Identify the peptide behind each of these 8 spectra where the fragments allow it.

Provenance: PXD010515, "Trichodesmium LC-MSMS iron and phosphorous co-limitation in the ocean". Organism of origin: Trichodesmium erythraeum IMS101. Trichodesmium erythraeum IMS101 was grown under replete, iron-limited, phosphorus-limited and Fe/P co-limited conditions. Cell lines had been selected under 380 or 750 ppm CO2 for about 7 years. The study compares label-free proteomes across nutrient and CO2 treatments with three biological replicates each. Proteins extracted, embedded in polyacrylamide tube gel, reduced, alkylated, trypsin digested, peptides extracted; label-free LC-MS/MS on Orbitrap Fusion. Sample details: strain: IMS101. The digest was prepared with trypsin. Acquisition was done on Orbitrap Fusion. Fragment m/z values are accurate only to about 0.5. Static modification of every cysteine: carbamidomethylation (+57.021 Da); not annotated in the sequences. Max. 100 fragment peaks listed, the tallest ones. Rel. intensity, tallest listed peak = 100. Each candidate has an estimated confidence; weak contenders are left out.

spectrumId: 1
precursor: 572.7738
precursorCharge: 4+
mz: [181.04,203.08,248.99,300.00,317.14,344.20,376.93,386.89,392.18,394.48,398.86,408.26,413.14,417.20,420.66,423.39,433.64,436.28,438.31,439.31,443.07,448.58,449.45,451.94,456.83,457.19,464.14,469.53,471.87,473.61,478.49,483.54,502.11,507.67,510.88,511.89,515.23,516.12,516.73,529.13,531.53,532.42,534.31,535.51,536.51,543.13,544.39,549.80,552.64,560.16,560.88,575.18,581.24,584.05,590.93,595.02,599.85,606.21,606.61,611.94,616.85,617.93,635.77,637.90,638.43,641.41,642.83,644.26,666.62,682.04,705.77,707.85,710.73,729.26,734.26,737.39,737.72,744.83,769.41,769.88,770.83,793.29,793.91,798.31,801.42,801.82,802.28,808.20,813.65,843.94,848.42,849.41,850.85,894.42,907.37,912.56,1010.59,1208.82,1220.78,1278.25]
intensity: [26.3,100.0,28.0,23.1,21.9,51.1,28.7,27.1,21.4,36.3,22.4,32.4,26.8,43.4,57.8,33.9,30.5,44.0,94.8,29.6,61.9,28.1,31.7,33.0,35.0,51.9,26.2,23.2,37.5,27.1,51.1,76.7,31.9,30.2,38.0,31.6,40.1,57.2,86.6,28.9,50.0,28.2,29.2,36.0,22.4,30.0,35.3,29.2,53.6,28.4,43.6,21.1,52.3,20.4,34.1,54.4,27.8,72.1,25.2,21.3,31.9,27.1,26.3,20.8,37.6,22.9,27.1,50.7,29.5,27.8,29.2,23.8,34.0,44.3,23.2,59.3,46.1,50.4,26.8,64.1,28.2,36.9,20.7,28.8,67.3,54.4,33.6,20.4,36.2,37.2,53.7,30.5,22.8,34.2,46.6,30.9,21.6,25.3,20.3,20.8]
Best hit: no confident match

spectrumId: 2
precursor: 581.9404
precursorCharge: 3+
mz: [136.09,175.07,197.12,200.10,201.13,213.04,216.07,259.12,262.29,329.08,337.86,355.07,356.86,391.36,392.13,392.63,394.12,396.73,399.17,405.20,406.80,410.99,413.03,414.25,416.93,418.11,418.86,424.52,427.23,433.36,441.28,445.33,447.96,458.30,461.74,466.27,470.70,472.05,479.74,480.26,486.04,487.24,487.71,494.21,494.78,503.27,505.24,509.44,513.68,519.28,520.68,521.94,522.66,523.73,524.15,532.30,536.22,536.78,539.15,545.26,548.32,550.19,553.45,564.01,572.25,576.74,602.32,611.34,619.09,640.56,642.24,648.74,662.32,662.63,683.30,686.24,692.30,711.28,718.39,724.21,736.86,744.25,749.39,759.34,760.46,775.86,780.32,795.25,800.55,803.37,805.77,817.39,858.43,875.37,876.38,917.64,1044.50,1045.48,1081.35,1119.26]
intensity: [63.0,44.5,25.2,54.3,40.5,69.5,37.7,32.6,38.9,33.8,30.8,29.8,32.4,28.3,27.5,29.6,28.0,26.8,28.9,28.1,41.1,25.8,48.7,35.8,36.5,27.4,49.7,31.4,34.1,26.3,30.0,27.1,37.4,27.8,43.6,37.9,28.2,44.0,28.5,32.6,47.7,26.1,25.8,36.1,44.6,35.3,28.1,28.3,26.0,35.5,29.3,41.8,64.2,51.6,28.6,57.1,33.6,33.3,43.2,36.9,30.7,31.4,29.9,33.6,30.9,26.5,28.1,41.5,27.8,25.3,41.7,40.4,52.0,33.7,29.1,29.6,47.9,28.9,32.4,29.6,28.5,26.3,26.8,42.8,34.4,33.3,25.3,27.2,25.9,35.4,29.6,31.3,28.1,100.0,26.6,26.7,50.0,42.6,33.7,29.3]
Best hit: unknown

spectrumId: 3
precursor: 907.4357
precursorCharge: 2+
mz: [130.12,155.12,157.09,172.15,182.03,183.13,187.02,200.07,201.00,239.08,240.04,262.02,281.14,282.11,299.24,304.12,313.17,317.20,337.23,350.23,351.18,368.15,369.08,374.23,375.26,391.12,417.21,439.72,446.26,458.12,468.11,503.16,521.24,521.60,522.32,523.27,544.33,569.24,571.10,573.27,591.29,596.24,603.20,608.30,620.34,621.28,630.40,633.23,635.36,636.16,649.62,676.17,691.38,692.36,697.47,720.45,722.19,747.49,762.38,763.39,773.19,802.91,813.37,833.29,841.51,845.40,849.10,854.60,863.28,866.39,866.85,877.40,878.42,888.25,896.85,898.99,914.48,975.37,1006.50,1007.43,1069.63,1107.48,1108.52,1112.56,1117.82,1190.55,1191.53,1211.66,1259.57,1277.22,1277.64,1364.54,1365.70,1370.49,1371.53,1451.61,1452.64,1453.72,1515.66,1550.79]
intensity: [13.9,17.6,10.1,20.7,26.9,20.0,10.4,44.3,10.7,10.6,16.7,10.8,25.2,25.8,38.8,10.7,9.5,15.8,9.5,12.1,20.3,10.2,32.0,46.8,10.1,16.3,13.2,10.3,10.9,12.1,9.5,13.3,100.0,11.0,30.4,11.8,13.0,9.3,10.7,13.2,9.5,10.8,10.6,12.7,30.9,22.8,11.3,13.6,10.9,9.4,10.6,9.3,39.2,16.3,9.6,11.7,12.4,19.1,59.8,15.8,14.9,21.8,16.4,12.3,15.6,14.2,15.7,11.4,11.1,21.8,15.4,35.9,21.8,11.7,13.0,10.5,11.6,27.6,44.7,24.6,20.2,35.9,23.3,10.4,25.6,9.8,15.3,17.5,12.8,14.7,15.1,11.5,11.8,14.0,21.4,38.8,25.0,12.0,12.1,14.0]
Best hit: none found

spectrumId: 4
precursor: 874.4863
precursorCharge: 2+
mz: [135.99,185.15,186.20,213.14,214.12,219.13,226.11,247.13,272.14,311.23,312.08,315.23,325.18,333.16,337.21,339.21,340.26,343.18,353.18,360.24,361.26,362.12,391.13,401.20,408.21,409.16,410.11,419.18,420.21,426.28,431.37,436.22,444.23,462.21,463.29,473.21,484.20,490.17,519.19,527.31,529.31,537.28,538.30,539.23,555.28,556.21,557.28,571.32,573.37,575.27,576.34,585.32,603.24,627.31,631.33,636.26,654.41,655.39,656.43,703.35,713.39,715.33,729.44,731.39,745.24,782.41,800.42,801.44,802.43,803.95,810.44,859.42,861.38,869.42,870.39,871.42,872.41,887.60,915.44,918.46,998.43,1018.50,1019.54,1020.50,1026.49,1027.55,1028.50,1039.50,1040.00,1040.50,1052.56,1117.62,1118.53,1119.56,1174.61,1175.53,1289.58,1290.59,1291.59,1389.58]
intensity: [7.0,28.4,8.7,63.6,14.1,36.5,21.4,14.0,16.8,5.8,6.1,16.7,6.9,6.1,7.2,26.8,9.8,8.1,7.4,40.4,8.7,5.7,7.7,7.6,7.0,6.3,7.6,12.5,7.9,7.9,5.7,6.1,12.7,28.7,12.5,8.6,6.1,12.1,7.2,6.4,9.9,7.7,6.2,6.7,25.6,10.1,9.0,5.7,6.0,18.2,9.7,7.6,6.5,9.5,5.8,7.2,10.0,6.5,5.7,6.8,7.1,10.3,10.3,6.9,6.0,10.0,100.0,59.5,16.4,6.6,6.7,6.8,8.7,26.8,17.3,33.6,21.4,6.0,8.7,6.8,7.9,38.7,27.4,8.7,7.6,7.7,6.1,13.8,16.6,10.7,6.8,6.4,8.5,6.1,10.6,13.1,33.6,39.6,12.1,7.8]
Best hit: not identified

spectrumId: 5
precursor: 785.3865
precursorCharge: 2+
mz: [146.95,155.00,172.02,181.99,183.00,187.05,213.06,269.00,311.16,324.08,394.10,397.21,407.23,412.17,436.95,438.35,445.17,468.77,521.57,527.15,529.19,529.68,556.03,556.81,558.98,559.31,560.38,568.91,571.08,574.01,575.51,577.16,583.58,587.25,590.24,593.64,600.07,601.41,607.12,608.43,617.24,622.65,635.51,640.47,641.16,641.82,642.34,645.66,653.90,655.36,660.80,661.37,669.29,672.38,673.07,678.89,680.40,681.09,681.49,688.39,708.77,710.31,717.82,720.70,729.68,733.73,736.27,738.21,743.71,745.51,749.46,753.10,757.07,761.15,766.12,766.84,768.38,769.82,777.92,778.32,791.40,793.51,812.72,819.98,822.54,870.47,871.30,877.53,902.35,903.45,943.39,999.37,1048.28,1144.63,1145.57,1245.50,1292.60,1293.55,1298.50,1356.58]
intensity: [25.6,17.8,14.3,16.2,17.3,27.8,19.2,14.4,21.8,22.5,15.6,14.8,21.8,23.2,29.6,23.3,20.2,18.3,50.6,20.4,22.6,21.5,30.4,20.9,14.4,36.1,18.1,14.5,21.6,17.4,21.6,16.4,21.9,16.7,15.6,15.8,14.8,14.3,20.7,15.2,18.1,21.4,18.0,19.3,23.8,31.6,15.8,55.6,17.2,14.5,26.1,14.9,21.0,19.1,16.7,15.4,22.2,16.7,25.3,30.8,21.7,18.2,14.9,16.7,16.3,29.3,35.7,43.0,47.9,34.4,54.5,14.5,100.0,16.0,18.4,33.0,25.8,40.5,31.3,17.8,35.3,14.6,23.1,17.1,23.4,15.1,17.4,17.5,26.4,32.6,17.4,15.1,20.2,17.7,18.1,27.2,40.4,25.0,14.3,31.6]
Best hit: none found

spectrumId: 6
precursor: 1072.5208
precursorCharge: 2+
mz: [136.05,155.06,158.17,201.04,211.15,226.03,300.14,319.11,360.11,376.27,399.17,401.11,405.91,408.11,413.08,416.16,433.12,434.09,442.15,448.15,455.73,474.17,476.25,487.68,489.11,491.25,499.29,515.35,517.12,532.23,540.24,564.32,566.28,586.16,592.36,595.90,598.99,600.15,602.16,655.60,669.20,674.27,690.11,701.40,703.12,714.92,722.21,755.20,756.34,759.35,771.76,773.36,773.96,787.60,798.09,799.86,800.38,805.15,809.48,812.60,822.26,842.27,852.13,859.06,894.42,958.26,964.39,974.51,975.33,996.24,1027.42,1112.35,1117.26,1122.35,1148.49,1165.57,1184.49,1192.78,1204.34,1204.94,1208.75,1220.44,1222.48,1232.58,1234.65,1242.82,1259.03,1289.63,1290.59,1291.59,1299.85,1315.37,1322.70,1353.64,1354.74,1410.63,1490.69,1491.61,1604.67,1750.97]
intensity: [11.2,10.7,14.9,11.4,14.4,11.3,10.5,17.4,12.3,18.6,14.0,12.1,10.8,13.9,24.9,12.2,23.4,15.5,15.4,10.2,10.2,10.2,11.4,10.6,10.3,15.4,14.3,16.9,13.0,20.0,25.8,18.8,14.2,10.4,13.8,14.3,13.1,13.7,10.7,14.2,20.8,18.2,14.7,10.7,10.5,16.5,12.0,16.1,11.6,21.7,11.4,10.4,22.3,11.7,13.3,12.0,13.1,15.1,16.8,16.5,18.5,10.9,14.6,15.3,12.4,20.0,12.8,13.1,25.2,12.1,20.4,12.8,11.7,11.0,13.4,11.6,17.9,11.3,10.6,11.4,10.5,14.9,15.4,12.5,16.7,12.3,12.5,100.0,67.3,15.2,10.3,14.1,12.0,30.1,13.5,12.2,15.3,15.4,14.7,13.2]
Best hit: no peptide assigned

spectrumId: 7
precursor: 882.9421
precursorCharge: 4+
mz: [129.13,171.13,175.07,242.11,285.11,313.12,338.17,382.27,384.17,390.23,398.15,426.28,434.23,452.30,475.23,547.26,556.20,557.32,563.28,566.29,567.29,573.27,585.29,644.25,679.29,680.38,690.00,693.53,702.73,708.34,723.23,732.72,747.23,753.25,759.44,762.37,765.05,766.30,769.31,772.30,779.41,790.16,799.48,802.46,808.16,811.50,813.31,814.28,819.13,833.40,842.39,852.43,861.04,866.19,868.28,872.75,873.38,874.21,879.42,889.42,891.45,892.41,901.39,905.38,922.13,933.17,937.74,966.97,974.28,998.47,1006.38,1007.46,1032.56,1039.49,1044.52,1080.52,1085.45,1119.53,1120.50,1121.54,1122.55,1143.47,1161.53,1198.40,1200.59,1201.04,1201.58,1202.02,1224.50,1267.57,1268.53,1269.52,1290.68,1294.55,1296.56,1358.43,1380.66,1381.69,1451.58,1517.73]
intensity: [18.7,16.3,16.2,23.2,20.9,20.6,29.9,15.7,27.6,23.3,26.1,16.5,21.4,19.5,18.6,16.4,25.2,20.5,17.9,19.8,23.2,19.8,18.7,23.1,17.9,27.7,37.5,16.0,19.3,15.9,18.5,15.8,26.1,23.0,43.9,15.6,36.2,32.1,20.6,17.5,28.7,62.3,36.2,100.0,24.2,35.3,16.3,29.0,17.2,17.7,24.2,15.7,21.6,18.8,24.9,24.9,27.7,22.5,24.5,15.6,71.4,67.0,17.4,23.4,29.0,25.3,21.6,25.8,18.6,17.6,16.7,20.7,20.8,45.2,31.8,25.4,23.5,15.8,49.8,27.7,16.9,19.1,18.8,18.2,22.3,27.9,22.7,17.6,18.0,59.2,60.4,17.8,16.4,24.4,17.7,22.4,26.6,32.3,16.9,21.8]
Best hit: no confident match

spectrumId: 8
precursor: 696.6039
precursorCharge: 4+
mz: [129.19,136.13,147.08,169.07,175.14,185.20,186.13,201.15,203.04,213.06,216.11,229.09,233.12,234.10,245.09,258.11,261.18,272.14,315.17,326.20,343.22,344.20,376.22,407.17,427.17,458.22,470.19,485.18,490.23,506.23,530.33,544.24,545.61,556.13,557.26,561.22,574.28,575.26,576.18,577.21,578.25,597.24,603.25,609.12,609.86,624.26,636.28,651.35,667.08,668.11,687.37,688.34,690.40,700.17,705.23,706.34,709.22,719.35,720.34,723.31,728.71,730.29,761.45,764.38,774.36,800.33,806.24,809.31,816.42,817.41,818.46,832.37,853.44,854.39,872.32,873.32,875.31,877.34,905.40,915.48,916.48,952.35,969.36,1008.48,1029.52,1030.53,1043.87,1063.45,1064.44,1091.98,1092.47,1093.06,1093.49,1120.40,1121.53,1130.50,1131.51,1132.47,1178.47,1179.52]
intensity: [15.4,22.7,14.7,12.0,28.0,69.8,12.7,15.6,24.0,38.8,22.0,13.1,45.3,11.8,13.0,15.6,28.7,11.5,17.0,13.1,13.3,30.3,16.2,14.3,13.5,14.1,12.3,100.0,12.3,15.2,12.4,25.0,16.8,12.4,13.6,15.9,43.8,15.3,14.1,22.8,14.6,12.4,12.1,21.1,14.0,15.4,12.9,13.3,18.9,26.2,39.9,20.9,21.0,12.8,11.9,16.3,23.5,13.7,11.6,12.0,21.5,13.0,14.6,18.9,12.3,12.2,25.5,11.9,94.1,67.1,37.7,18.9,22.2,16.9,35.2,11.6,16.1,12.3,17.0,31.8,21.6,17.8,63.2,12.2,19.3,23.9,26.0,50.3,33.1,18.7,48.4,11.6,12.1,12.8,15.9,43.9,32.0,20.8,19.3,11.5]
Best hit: no reliable match